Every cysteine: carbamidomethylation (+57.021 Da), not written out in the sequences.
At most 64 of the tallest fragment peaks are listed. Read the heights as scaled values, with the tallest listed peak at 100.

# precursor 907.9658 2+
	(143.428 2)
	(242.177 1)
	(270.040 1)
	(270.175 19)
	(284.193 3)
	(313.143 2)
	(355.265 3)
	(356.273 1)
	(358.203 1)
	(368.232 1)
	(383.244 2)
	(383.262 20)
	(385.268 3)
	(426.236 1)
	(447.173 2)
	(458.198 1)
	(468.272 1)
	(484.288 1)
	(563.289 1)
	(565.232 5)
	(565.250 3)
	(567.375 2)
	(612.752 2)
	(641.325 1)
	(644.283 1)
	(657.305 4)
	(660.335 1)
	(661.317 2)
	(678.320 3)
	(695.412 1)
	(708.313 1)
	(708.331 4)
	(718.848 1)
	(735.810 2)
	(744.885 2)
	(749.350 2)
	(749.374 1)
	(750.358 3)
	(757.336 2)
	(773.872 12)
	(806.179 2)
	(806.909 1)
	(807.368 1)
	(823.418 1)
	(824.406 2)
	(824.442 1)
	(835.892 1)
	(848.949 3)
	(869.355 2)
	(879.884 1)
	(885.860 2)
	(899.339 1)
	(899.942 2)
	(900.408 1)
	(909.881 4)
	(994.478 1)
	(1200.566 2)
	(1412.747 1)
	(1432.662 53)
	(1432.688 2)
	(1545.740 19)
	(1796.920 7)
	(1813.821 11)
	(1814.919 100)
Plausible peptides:
- VAVIPTNEELAICRET [90%]
PTMs: only the fixed ones
Cleavages seen: 7 of 15
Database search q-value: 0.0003
Precursor neutral mass: 1813.917 Da
Peak annotations: 270.175 -> b3 | 284.193 -> int AVI | 355.265 -> a4 | 383.262 -> b4 | 565.232 -> y4 | 678.320 -> y5 | 695.412 -> b7 | 708.331 -> y12-NH3^2 | 749.350 -> y6 | 824.442 -> b8 | 1432.662 -> y12 | 1545.740 -> y13 | 1814.919 -> parent

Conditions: Protein cleavage by trypsin.